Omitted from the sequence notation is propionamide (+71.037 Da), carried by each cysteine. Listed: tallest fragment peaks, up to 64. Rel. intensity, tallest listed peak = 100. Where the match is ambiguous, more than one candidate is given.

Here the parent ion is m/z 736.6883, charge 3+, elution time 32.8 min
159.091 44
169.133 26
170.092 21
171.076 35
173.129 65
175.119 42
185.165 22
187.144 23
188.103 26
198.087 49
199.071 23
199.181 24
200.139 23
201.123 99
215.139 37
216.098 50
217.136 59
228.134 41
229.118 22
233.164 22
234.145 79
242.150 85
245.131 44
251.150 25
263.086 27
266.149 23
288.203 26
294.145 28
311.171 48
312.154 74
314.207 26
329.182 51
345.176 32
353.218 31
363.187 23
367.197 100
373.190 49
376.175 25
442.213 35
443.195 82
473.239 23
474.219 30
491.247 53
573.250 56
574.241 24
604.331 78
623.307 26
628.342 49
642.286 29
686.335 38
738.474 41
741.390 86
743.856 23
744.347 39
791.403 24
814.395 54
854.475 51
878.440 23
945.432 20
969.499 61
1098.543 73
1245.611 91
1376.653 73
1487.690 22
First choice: QSLMMLQMFEDLHIQESK
Probability correct: 99%
Alternatives: none
Modified residues: none; Cleavages seen: 12 of 17; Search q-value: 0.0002; Source protein: Multimerin-1 (MMRN1, Q13201); Species: Homo sapiens; Precursor neutral mass: 2207.043 Da; Order taken from the database: Q1-S2, M4-Q7, S17-K18
Ion assignments: [(173.129, "internal SL-CO"), (188.103, "a2"), (198.087, "b2-H2O"), (199.071, "b2-NH3"), (201.123, "internal SL"), (216.098, "b2"), (217.136, "internal LM-CO"), (229.118, "internal DL"), (234.145, "y2"), (242.150, "internal LQ"), (245.131, "internal LM"), (251.150, "internal LH"), (263.086, "internal MM"), (311.171, "b3-H2O"), (312.154, "b3-NH3"), (329.182, "b3"), (345.176, "y3-H2O"), (363.187, "y3"), (373.190, "internal MLQ"), (376.175, "internal LMM"), (442.213, "b4-H2O"), (443.195, "b4-NH3"), (473.239, "y4-H2O"), (474.219, "y4-NH3"), (491.247, "y4"), (573.250, "b5-H2O"), (574.241, "b5-NH3"), (604.331, "y5"), (623.307, "y10^2"), (686.335, "b6-H2O"), (741.390, "y6"), (743.856, "y12-H2O^2"), (744.347, "y12-NH3^2"), (814.395, "b7-H2O"), (854.475, "y7"), (945.432, "b8-H2O"), (969.499, "y8"), (1098.543, "y9"), (1245.611, "y10"), (1376.653, "y11"), (1487.690, "y12-NH3")]

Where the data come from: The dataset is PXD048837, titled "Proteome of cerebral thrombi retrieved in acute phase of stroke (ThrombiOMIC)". This one is from Homo sapiens. Experimental condition: material: cerebral thrombus; clinical group: acute ischemic stroke with large vessel occlusion; treatment: mechanical thrombectomy; extract: gel portion 130-40 kDa, in-gel tryptic digest. The digesting enzyme was trypsin. Peptides were fragmented with HCD and the spectra were recorded on Q Exactive.